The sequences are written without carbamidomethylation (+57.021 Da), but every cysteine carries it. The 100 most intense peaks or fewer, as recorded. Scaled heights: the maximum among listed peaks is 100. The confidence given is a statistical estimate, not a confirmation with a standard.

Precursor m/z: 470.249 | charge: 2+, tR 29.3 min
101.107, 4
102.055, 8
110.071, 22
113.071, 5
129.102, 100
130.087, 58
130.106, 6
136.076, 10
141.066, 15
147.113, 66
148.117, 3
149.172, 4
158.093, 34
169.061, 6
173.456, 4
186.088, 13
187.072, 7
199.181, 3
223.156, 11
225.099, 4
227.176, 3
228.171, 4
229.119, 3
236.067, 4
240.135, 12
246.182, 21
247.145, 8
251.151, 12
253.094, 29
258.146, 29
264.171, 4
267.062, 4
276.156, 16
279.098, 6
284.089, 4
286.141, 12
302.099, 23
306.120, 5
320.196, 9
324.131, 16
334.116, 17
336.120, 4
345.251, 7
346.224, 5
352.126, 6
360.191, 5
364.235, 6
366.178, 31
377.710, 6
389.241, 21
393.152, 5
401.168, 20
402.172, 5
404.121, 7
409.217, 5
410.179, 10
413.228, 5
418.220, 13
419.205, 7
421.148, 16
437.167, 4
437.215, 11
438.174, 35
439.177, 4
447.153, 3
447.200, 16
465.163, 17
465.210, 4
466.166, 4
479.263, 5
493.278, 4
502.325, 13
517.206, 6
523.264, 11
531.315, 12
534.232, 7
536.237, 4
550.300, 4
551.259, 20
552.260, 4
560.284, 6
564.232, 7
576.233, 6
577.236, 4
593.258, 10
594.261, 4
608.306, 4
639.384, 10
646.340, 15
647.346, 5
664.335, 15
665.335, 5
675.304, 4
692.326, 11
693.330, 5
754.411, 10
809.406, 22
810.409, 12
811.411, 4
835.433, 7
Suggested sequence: NADHIIEK
Assignment confidence: 0.99
Other contenders: none
Mods: none | Molecular formula: C40H66N12O14 | Explained intensity: 54% | Backbone bonds with an ion: 7 of 7 | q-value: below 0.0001
Assignments:
- y1 +K, 147.113
- y2 +E, 276.156
- y3 +I, 389.241
- y4 +I, 502.325
- y5 +H, 639.384
- y5(2+), 320.196
- y6 +D, 754.411
- y6(2+), 377.710
- y7(2+) +A, 413.228
- b2 +NA, 186.088
- b4 +DH, 438.174
- b5 +I, 551.259
- y1-H2O, 129.102
- y1-NH3, 130.087
- y2-H2O, 258.146
- b2-NH3, 169.061
- b3-NH3, 284.089
- b4-NH3, 421.148
- b5-NH3, 534.232
- a2, 158.093
- a4, 410.179
- a5, 523.264
- internal ADH, 324.131
- internal HII, 364.235
- internal DHI, 366.178
- internal ADHI, 437.215
- internal DHII, 479.263
- internal HIIE, 493.278
- imm(K), 101.107
- imm(E), 102.055
- imm(H), 110.071
- y1-H2O M+1, 130.106
- y1 M+1, 148.117
- b4 M+1, 439.177
- b5 M+1, 552.260
Looks chimeric with: KYDGEVVK/2 at m/z 469.25, with y2 246.182, y3 345.251, y5 531.315, b5 593.258, y6 646.340, b6 692.326, y7 809.406

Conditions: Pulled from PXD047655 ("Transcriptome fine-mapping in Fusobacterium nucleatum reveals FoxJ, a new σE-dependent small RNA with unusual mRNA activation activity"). Material from Fusobacterium nucleatum subsp. nucleatum ATCC 23726 was analysed. Peptides were generated by digestion with trypsin. MS instrument: Orbitrap Fusion | fragmentation: HCD.